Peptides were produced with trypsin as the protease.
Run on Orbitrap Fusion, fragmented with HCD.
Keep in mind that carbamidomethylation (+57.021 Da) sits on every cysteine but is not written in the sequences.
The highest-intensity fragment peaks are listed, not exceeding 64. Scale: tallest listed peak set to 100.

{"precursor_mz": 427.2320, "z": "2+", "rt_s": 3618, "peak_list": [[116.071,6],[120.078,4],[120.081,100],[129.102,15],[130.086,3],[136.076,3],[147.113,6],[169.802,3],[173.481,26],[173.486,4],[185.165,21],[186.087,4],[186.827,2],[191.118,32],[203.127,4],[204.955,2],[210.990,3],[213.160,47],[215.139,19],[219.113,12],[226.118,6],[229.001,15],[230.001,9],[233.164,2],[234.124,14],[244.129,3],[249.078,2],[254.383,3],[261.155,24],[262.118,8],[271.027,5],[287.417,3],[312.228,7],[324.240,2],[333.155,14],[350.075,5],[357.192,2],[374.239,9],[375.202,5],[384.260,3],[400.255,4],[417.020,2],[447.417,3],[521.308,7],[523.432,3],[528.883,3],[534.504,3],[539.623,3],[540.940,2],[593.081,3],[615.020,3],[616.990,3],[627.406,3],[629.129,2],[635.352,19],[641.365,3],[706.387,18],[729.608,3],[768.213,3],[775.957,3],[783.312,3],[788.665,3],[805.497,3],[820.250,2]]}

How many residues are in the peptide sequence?
Residues: 7.

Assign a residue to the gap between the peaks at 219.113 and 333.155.
The gap comes to 114.042. The residue that fits is asparagine (N), residue mass 114.043.

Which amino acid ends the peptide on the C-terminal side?
That is lysine (K).

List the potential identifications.
FANFINK
Probability correct: 0.99

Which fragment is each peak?
120.08 Imm-F | 129.10 y1-H2O+ | 130.09 y1-NH3+ | 147.11 y1+ | 186.09 int. AN | 191.12 a2+ | 219.11 b2+ | 234.12 int. NF-CO | 244.13 y2-NH3+ | 261.16 y2+ | 262.12 int. NF | 333.16 b3+ | 374.24 y3+ | 375.20 int. NFI | 521.31 y4+ | 635.35 y5+ | 706.39 y6+

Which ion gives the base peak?
The annotation at m/z 120.081 is Imm-F, which stands for the immonium ion of phenylalanine.

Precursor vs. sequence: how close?
Computed m/z 427.2320, giving +0.1 ppm error.